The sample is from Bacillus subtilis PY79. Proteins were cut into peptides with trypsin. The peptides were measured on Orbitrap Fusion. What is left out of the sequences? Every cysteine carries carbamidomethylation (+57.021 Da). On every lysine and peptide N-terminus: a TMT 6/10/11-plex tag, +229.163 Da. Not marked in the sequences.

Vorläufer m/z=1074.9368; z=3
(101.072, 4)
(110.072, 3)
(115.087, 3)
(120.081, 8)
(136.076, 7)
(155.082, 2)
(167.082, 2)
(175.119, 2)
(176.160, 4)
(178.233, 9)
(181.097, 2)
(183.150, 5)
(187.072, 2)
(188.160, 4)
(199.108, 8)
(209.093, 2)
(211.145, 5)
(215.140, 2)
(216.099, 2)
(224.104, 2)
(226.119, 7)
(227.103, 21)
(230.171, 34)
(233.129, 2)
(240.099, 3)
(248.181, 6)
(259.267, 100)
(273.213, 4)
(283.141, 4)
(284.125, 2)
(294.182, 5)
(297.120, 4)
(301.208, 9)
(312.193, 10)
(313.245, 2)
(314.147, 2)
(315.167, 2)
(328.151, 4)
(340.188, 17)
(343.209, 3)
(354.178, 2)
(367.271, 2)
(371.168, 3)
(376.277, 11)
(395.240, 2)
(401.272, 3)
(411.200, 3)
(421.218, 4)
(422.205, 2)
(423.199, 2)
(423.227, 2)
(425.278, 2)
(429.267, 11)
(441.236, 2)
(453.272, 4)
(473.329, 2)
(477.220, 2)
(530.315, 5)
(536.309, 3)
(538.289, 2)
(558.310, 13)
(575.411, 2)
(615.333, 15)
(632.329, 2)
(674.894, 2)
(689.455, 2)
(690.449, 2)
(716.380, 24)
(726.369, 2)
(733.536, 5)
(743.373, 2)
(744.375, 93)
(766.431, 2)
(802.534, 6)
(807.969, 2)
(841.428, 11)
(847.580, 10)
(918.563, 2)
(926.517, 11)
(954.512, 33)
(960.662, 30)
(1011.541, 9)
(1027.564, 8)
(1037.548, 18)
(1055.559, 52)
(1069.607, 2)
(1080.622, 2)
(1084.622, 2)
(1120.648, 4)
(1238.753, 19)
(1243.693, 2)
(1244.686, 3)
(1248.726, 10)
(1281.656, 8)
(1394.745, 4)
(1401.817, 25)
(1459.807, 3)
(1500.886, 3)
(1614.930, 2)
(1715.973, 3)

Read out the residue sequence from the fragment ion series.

Given a precursor m/z of 1074.9368 and a charge of 3+, the neutral mass equals 3221.789 Da.

y series read C-terminus first; origin at water plus a proton (19.018):
y1 376.277: +357.259 = K(+229.16)
y2 733.536: +357.259 = K(+229.16)
y3 847.580: +114.044 = N
y4 960.662: +113.082 = L/I
y6 1238.753: +278.091 = tentatively D + Y, or F + M, or M + M(+15.99), order unknown
y7 1401.817: +163.064 = Y
y8 1500.886: +99.069 = V
y9 1614.930: +114.044 = N
y10 1715.973: +101.043 = T
Remaining mass between the last y ion and MH+: 1506.82 = an unresolved gap

Starting from a proton (1.007), the b series reads from the N-terminus:
b1 301.208: +300.201 = A with the terminal +229.16
b2 429.267: +128.059 = Q
b3 558.310: +129.043 = E
b4 615.333: +57.023 = G
b5 744.375: +129.042 = E
b6 841.428: +97.053 = P
b7 954.512: +113.084 = L/I
b8 1055.559: +101.047 = T
b10 1281.656: +226.097 = tentatively E + P, order unknown
b11 1394.745: +113.089 = L/I

The complement of y 1715.973 lies 113.09 from b 1394.745: L/I

Partial sequence: AQEGEPLT<226.097>LLTNVY<278.091>LNKK. L is written for L/I.

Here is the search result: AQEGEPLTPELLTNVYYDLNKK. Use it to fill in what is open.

226.097 Da is PE, whose residues add up to 226.095.
278.091 Da is YD, whose residues add up to 278.090.
The peptide's calculated mass is 3221.779 Da.

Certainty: 99%
Peak assignments: 101.072 = Q immonium | 136.076 = Y immonium | 181.097 = internal TP-H2O | 183.150 = internal PL-CO | 187.072 = internal EG | 199.108 = internal TP | 209.093 = internal EP-H2O | 211.145 = internal PL | 215.140 = internal LT | 216.099 = internal TN | 227.103 = internal EP | 230.171 = cleaved tag | 273.213 = a1+ | 284.125 = internal GEP | 294.182 = internal PLT-H2O | 301.208 = b1+ | 312.193 = internal PLT | 315.167 = internal TNV | 328.151 = internal TPE | 340.188 = internal EPL | 367.271 = y2++ | 376.277 = y1+ | 401.272 = a2+ | 429.267 = b2+ | 441.236 = internal EPLT | 453.272 = internal PELL | 530.315 = a3+ | 538.289 = internal PLTPE | 558.310 = b3+ | 615.333 = b4+ | 716.380 = a5+ | 726.369 = b5-H2O+ | 733.536 = y2+ | 744.375 = b5+ | 807.969 = y9++ | 841.428 = b6+ | 847.580 = y3+ | 926.517 = a7+ | 954.512 = b7+ | 960.662 = y4+ | 1027.564 = a8+ | 1037.548 = b8-H2O+ | 1055.559 = b8+ | 1084.622 = y14++ | 1238.753 = y6+ | 1281.656 = b10+ | 1394.745 = b11+ | 1401.817 = y7+ | 1500.886 = y8+ | 1614.930 = y9+ | 1715.973 = y10+